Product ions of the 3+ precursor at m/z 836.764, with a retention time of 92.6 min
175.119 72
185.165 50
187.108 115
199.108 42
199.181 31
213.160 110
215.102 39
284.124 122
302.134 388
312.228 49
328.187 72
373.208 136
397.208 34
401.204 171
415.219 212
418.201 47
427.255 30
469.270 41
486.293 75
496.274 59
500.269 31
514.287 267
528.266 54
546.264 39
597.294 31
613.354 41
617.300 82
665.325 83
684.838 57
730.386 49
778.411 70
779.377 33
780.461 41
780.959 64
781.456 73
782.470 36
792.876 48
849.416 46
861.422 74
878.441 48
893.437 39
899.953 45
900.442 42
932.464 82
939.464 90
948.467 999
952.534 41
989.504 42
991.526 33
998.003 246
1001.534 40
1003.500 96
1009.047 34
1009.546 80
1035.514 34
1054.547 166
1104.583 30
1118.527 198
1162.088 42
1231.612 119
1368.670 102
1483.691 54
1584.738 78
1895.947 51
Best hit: VSDVLVPTITDHIDAAMLAQAGDR
Posterior probability: 99%
Molecular formula: C107H178N30O37S
Calculated mass: 2507.2690 Da
Bonds covered: 19 of 23
Protein match: Glyoxylate reductase (Pden_1941, A1B3E0)
Protein positions: 56-79
Organism: Paracoccus denitrificans
Observed mass: 2507.270 Da
Residues the ladder does not order: V1-S2, P7-T8, A21-D23
Assigned peaks:
- y1, 175.12
- y4, 418.20
- y5, 546.26
- y6, 617.30
- y7, 730.39
- y8, 861.42
- y9, 932.46
- y10, 1003.50
- y11, 1118.53
- y12, 1231.61
- y13, 1368.67
- y13^2+, 684.84
- y14, 1483.69
- y15, 1584.74
- y15^2+, 792.88
- y16^2+, 849.42
- y18^2+, 948.47
- y19^2+, 998.00
- y20^2+, 1054.55
- b2, 187.11
- b3, 302.13
- b4, 401.20
- b5, 514.29
- b6, 613.35
- y18-H2O^2+, 939.46
- b3-H2O, 284.12
- b5-H2O, 496.27
- a4, 373.21
- a5, 486.29
- internal VL-CO, 185.17
- internal PT, 199.11
- internal VL, 213.16
- internal DV, 215.10
- internal VLV, 312.23
- internal DVL, 328.19
- internal SDVL, 415.22
- internal DVLV, 427.26
- internal PTITD, 528.27
- internal PTITDH, 665.33

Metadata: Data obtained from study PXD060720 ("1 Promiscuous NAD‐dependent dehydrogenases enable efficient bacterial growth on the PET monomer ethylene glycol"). Sample source (organism): Paracoccus denitrificans SD1. Cleavage enzyme: trypsin. Fragmentation by HCD; spectra measured on Orbitrap Exploris 480.